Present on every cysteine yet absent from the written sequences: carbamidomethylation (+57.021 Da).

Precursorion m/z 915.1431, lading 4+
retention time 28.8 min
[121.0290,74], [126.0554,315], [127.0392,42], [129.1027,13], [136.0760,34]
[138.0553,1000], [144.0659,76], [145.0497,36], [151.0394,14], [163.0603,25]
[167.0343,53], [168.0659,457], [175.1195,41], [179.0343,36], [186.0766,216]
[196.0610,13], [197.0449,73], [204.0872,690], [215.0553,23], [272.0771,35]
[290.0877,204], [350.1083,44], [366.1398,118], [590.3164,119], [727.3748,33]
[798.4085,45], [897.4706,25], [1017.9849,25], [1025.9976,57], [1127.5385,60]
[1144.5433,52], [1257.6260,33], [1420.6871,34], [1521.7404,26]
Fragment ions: 138.0553: oxonium HexNAc fragment | 204.0872: oxonium HexNAc | 168.0659: oxonium HexNAc-2H2O | 186.0766: oxonium HexNAc-H2O | 590.3164: y6 | 366.1398: oxonium HexHexNAc | 144.0659: oxonium HexNAc fragment | 1127.5385: Y1++ | 1025.9976: Y0++ | 1144.5433: y11 | 798.4085: y8 | 1420.6871: y13 | 136.0760: imm Y | 1257.6260: y12 | 727.3748: y7 | 1521.7404: y14 | 897.4706: y9 | 129.1027: y1-H2O
Sequences that fit:
* SSLNQTYICSVAHPASSTK, glycosylated (about 1607 Da of glycan, composition uncertain), 90%

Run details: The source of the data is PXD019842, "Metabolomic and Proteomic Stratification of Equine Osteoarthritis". Organism: Equus caballus. Sample conditions: material: synovial fluid; extract: native (no depletion). Peptides were generated by digestion with trypsin. The spectra were recorded on Q Exactive.